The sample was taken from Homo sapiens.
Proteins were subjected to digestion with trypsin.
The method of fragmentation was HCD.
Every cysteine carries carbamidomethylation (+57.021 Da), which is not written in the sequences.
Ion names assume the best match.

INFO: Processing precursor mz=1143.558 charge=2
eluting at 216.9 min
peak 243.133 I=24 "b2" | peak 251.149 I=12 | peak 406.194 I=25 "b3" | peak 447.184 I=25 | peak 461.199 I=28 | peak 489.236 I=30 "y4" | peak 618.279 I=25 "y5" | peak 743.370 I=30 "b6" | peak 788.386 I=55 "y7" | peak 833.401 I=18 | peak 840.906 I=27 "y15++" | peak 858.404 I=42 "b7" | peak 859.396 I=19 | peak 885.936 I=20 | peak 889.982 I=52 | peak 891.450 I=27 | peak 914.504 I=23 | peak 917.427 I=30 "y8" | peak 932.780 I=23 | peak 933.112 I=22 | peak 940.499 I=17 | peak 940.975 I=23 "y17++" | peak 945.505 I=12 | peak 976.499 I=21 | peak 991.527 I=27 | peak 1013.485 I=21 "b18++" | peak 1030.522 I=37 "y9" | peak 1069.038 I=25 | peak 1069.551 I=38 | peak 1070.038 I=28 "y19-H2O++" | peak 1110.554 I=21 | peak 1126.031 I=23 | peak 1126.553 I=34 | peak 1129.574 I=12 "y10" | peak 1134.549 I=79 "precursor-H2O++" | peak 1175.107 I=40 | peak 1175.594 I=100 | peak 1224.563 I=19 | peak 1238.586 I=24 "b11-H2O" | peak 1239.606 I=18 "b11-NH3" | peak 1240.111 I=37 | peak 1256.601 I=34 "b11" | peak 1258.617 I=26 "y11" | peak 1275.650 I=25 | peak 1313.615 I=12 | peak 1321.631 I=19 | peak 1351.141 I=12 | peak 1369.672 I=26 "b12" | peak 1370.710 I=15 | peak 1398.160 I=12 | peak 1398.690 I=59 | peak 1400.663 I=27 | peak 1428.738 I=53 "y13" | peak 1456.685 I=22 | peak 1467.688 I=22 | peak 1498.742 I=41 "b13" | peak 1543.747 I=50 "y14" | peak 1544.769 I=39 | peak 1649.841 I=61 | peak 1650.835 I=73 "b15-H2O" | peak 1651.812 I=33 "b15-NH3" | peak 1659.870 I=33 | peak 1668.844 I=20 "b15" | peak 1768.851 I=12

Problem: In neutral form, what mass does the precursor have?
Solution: (m/z − 1.00728) × 2 = 2285.101 Da.

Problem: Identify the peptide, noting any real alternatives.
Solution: ELYLSHN[Deamidated]GIEVIEGLENNNK - very strong, 99%

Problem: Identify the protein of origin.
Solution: Protein phosphatase 1 regulatory subunit 7 (PPP1R7, Q15435), residues 256 to 275.

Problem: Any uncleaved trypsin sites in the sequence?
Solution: No, none.

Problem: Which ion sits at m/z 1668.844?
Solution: The identity of the m/z 1668.844 peak is b15: the first 15 residues (ELYLSHNGIEVIEGL), charge 1+.

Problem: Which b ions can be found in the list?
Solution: b2, b3, b6, b7, b11, b12, b13, b15 and b18.